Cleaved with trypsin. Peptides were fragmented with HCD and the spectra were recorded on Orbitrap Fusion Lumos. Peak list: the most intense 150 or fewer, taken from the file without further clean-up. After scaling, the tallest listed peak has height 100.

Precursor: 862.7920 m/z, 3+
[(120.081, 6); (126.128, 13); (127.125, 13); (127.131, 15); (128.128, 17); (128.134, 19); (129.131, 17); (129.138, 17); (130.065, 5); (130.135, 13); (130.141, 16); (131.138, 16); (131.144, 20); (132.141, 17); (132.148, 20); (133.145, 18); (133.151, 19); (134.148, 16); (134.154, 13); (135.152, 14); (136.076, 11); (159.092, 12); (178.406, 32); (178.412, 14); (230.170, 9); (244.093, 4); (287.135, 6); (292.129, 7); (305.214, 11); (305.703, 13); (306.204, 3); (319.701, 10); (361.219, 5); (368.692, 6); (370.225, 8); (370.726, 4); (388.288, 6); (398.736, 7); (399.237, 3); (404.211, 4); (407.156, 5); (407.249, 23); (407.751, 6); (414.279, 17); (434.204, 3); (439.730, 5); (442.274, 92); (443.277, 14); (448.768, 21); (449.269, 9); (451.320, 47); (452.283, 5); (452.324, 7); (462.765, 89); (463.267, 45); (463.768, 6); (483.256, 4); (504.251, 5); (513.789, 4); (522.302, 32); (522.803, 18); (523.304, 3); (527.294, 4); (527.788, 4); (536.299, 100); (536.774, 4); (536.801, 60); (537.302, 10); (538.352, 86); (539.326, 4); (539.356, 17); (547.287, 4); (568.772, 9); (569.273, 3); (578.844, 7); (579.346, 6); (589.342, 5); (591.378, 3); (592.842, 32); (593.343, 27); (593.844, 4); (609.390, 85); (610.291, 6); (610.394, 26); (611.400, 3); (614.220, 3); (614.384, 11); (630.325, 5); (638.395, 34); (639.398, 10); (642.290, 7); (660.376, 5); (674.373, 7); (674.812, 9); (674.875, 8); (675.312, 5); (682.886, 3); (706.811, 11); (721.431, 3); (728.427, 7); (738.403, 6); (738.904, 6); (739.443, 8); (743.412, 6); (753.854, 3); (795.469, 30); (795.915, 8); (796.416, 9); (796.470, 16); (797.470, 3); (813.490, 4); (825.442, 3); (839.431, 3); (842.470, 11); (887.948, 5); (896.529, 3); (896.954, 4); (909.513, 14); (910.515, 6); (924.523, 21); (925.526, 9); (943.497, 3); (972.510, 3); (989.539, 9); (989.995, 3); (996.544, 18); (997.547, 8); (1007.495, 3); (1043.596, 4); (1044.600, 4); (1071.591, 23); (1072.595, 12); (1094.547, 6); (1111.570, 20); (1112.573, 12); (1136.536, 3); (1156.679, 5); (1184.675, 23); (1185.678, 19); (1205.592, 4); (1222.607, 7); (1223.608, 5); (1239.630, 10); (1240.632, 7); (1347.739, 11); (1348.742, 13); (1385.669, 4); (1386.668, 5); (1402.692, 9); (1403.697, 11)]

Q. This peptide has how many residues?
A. 17 residues long.

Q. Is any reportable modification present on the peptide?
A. Yes. Present: a TMTpro tag on the N-terminus and a TMTpro tag on K17.

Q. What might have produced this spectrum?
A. (+304.21)-HPVTGQFLYQDSNWASK(+304.21)
ID confidence: 0.99

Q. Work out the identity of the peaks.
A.
- immonium F, 120.081
- reporter ion, 126.128
- reporter ion, 127.125
- reporter ion, 127.131
- reporter ion, 128.128
- reporter ion, 128.134
- reporter ion, 129.131
- reporter ion, 129.138
- reporter ion, 130.135
- reporter ion, 130.141
- reporter ion, 131.138
- reporter ion, 131.144
- reporter ion, 132.141
- reporter ion, 132.148
- reporter ion, 133.145
- reporter ion, 133.151
- reporter ion, 134.148
- reporter ion, 134.154
- reporter ion, 135.152
- immonium Y, 136.076
- immonium W, 159.092
- int. QD, 244.093
- int. TGQ, 287.135
- int. YQ, 292.129
- whole tag, 305.214
- b3++, 319.701
- b4-H2O++, 361.219
- b4++, 370.225
- b4++ 13C, 370.726
- b5++, 398.736
- b5++ 13C, 399.237
- int. YQD, 407.156
- a1, 414.279
- int. TGQF, 434.204
- b1, 442.274
- b1 13C, 443.277
- y1, 451.320
- y1 13C, 452.324
- b6++, 462.765
- b6++ 13C, 463.267
- b6++ 13C2, 463.768
- int. PVTGQ, 483.256
- b7-H2O++, 527.294
- b7-NH3++, 527.788
- b7++, 536.299
- b7++ 13C, 536.801
- b7++ 13C2, 537.302
- y2, 538.352
- b2, 539.326
- y2 13C, 539.356
- y7-H2O++, 547.287
- y3-H2O, 591.378
- b8++, 592.842
- b8++ 13C, 593.343
- b8++ 13C2, 593.844
- y3, 609.390
- y3 13C, 610.394
- y3 13C2, 611.400
- int. PVTGQF, 630.325
- b3, 638.395
- b3 13C, 639.398
- b9++, 674.373
- b9++ 13C, 674.875
- b4-H2O, 721.431
- b10++, 738.403
- b10++ 13C, 738.904
- b4, 739.443
- y4, 795.469
- b11++, 795.915
- b11++ 13C, 796.416
- y4 13C, 796.470
- y4 13C2, 797.470
- b12++, 839.431
- b13-NH3++, 887.948
- a6, 896.529
- y5, 909.513
- y5 13C, 910.515
- b6, 924.523
- b6 13C, 925.526
- y6, 996.544
- y6 13C, 997.547
- a7, 1043.596
- a7 13C, 1044.600
- b7, 1071.591
- b7 13C, 1072.595
- y7-NH3, 1094.547
- y7, 1111.570
- y7 13C, 1112.573
- a8, 1156.679
- b8, 1184.675
- b8 13C, 1185.678
- y8-NH3, 1222.607
- y8-NH3 13C, 1223.608
- y8, 1239.630
- y8 13C, 1240.632
- b9, 1347.739
- b9 13C, 1348.742
- y9-NH3, 1385.669
- y9-NH3 13C, 1386.668
- y9, 1402.692
- y9 13C, 1403.697

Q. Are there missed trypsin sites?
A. Missed sites: 0.

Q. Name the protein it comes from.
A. Transferrin receptor protein 1 (TFRC, P02786), residues 515 to 531.